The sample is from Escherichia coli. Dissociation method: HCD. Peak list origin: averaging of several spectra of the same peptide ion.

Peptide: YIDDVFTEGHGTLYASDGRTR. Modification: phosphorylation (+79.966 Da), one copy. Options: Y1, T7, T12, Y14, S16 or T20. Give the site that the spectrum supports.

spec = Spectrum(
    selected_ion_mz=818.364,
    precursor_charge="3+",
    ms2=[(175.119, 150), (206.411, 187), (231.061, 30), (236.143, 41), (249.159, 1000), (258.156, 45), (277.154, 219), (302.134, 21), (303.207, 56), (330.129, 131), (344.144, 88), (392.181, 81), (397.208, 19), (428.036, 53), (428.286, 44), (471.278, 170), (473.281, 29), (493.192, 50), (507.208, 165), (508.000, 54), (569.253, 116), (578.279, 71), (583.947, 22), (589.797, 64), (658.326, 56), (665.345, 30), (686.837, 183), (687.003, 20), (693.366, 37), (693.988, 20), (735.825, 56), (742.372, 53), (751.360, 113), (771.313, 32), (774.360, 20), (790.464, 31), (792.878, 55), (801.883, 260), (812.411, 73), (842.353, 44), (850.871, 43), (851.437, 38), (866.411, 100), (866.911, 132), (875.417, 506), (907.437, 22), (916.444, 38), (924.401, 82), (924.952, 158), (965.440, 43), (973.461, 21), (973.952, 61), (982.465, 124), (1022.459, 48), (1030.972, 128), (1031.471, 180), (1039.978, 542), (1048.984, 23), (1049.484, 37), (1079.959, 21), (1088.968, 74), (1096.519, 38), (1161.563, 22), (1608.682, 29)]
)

Modification site T20, peptide YIDDVFTEGHGTLYASDGRT[Phospho]R. The ion evidence from y4 at 569.253 and b19²⁺ at 1049.484 matches a modified T20 and not a modification on S16. The fragment evidence, y4 at 569.253, y6 at 771.313 and b19²⁺ at 1049.484, agrees with T20 but not with Y14. T20 fits y4 at 569.253, y6 at 771.313 and b19²⁺ at 1049.484; the alternative, T12, fails to.

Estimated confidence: 99%
Interpreted peaks: y1 = 175.12, DD internal = 231.06, y4-H3PO4²⁺ = 236.14, a2 = 249.16, y2-H3PO4 = 258.16, b2 = 277.15, DDV internal = 330.13, IDD internal = 344.14, b3 = 392.18, y4-H3PO4 = 471.28, b4 = 507.21, y4 = 569.25, y11-H3PO4²⁺ = 589.80, y12-H3PO4²⁺ = 658.33, y13-H3PO4²⁺ = 686.84, y13²⁺ = 735.83, y14-H3PO4²⁺ = 751.36, y6 = 771.31, y15-H3PO4²⁺ = 801.88, y7 = 842.35, y15²⁺ = 850.87, y16-H3PO4²⁺ = 875.42, y8-H3PO4 = 907.44, y16²⁺ = 924.40, y17-H3PO4²⁺ = 924.95, y18-H3PO4²⁺ = 982.47, y19-H3PO4²⁺ = 1039.98, b19²⁺ = 1049.48, y19-H2O²⁺ = 1079.96, y19²⁺ = 1088.97, y20-H3PO4²⁺ = 1096.52